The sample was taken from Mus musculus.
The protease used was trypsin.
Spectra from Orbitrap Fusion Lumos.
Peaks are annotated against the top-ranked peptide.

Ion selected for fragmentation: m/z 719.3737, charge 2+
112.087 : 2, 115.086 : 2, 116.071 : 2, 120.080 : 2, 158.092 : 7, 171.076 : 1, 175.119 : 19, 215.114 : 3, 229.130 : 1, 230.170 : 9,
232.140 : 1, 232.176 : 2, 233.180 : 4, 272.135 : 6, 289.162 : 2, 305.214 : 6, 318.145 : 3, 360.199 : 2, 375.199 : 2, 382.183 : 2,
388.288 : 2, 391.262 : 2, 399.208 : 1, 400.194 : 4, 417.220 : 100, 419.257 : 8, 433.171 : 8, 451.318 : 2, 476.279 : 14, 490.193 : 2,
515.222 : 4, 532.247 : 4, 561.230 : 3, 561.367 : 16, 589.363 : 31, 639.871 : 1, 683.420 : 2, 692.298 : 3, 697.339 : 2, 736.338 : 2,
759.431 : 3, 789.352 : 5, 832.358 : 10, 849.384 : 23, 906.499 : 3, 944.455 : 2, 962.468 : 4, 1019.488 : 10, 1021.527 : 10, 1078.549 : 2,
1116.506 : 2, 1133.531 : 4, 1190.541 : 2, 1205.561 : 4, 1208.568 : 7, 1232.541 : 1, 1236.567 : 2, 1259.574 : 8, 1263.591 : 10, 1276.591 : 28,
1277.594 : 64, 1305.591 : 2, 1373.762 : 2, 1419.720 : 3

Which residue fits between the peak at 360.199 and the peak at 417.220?
The distance between the peaks is 57.021, which fits the residue mass of glycine (G), 57.021.

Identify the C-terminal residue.
R = arginine.

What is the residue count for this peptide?
Residues: 12.

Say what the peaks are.
y1 +R: 175.119
y2 +G: 232.140
y3 +G: 289.162
y4 +A: 360.199
y5 +G: 417.220
y6 +D: 532.247
y8 +GF: 736.338
y9 +P(+15.99): 849.384
y10 +L: 962.468
y11 +G: 1019.488
b1 +(+304.21)-N: 419.257
b2 +G: 476.279
b3 +L: 589.363
b5 +P(+15.99)G: 759.431
b6 +F: 906.499
b7 +D: 1021.527
b8 +G: 1078.549
y1-NH3: 158.092
y2-NH3: 215.114
y3-NH3: 272.135
y5-NH3: 400.194
y6-NH3: 515.222
y9-NH3: 832.358
y10-H2O: 944.455
a1: 391.262
a3: 561.367
internal P(+15.99)G: 171.076
internal P(+15.99)GF: 318.145
internal P(+15.99)GFD: 433.171
internal P(+15.99)GFDG: 490.193
internal P(+15.99)GFDGA: 561.230
imm(R-NH3): 112.087
imm(F): 120.080
intact tag: 305.214

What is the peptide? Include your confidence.
1. (+304.21)-NGLP(+15.99)GFDGAGGR (highly likely, 90%)

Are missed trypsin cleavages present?
Zero.

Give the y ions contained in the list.
y1, y2, y3, y4, y5, y6, y8, y9, y10 and y11.

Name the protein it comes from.
Collagen IV NC1 domain-containing protein (Col4a5, Q8BNS7), residues 525 to 536.